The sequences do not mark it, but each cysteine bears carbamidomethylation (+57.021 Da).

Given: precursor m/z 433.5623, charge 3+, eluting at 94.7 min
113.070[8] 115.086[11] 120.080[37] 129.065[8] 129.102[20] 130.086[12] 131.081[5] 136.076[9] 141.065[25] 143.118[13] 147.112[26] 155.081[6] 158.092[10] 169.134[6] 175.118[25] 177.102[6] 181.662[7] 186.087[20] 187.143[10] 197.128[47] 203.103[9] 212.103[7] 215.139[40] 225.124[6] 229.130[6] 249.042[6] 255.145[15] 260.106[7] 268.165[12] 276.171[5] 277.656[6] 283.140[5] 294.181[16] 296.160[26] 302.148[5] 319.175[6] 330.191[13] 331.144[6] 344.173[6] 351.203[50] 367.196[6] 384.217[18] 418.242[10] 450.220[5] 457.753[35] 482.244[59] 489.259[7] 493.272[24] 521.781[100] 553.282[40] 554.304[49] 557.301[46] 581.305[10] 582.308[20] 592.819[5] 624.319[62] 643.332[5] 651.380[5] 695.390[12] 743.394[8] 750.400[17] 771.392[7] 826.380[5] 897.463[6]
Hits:
* GGAAGAFGRPGGAPR (very strong)
PTMs: none | Calculated mass: 1297.6640 Da | Error: +0.8 ppm
Marked peaks:
| m/z | ion |
|---|---|
| 120.080 | imm(F) |
| 158.092 | a3 |
| 175.118 | y1 |
| 186.087 | b3 |
| 212.103 | int(PGG) |
| 229.130 | y5++ |
| 255.145 | y2-NH3 |
| 277.656 | y6++ |
| 283.140 | int(PGGA) |
| 384.217 | y8++ |
| 457.753 | y9++ |
| 493.272 | y10++ |
| 521.781 | y11++ |
| 554.304 | y6 |
| 557.301 | y12++ |
| 592.819 | y13++ |
| 750.400 | y8-NH3 |
| 897.463 | y9-NH3 |
Apparently also in the isolation window: ELAAMGFK, charge 2, m/z 433.73; its peaks: y1 147.112, y2 294.181, y3 351.203, y4 482.244, y5 553.282, y6 624.319

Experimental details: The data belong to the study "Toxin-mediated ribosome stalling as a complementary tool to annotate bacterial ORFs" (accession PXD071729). Sample: Mycobacterium tuberculosis H37Rv. The protein sample was treated with trypsin for digestion. The peptides were measured on Orbitrap Eclipse.